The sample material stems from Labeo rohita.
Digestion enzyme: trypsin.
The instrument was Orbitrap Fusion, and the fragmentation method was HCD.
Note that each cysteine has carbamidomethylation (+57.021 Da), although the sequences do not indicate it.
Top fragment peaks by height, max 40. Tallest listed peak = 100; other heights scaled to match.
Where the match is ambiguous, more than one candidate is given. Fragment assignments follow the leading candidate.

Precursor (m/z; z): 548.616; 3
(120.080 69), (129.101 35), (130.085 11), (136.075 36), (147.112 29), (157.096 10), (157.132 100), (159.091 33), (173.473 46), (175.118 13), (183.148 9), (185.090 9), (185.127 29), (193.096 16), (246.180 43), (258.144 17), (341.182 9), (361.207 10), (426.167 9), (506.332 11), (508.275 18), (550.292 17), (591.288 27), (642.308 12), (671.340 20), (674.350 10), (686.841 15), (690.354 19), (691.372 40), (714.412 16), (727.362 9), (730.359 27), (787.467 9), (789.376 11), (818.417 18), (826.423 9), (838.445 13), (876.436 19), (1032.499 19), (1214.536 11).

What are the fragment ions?
147.112 [y1] | 246.180 [y2] | 361.207 [y3] | 508.275 [y4] | 671.340 [y5] | 1032.499 [y8] | 686.841 [y11^2] | 730.359 [y12^2] | 185.127 [b2] | 727.362 [b7] | 826.423 [b8] | 642.308 [b11^2] | 129.101 [y1-H2O] | 130.085 [y1-NH3] | 157.132 [a2] | 157.096 [internal SP-CO] | 185.090 [internal SP] | 341.182 [internal PDK] | 426.167 [internal YFD] | 120.080 [F immonium] | 136.075 [Y immonium]

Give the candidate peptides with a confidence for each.
AISPDKDVFYFDVK
Est. probability: 99%